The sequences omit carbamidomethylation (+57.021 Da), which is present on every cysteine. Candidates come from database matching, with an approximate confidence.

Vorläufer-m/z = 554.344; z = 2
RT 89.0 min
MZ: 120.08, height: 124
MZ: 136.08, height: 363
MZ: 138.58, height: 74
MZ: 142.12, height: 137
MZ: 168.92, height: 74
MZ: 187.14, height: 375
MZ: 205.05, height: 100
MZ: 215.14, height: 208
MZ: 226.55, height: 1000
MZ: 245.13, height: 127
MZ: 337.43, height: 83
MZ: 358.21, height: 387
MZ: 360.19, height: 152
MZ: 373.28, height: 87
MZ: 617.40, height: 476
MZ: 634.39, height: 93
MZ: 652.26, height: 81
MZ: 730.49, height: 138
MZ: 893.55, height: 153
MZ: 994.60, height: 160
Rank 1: ITYLPFLLK
Match probability: 85%
Other candidates: LTYLPFLLK 10%
Chemical formula: C57H90N10O12
Theoretical neutral mass: 1106.6740 Da
Matched intensity: 63%
Cleavages seen: 5 of 8
Residues the ladder does not order: P5-F6, L7-K9
Marked peaks for the first candidate: 120.08 imm F, 136.08 imm Y, 187.14 a2, 215.14 b2, 245.13 int(PF), 358.21 int(LPF), 360.19 b3-H2O, 373.28 y3, 617.40 y5, 730.49 y6, 893.55 y7, 994.60 y8

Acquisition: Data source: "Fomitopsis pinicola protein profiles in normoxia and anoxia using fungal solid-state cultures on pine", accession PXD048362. The sample originates from Fomitopsis pinicola. Proteins were subjected to digestion with trypsin. Mass spectrometer used: Orbitrap Exploris 480.